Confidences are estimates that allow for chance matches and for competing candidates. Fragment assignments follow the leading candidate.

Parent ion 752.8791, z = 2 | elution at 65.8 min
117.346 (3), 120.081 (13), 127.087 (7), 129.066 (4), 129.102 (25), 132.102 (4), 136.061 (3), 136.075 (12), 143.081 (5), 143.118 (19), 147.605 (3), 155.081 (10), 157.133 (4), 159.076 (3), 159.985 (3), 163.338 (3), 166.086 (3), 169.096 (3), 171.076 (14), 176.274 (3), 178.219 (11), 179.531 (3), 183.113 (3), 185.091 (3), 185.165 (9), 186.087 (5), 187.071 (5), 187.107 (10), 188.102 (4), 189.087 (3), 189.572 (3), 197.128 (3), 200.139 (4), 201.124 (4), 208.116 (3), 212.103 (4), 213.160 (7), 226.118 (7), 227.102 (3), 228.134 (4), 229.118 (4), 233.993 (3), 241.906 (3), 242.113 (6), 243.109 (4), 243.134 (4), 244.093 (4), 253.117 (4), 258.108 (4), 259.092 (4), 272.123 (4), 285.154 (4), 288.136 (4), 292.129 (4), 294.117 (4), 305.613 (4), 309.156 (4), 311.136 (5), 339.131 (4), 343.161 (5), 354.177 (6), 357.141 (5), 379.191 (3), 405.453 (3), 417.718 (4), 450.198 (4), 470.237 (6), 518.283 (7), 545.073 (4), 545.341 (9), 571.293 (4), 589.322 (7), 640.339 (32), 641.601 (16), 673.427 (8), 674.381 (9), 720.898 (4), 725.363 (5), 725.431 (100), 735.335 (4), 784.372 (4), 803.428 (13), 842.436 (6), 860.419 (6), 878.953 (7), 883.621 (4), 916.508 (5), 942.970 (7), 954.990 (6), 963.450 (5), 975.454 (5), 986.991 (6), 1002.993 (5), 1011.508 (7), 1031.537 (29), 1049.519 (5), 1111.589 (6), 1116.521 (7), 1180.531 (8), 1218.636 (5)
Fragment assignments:
ion	m/z
y1	132.102
y5	545.341
y6	674.381
y7	803.428
y8	916.508
y9	1031.537
b2	187.071
y2-18	213.160
b4-18	357.141
a2	159.076
Sequence: ADTSVDLEETGRVL
Posterior probability: 90%
Modifications: none
Monoisotopic mass: 1503.7417 Da
Mass error: +1.3 ppm
Residues whose order the peaks leave open: A1-D2, T3-V5, T10-V13

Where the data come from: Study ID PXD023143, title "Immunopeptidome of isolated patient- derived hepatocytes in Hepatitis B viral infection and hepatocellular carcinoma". The biological material was derived from Homo sapiens. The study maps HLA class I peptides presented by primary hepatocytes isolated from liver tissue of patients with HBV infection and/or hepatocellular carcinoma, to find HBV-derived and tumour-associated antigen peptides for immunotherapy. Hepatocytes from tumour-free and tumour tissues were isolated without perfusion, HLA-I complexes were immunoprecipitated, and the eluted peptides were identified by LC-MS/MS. Recorded for this sample: extract: HLA-I bound peptides (immunoprecipitation). These are peptides measured without any protease digest. Acquired on Orbitrap Fusion Lumos with HCD.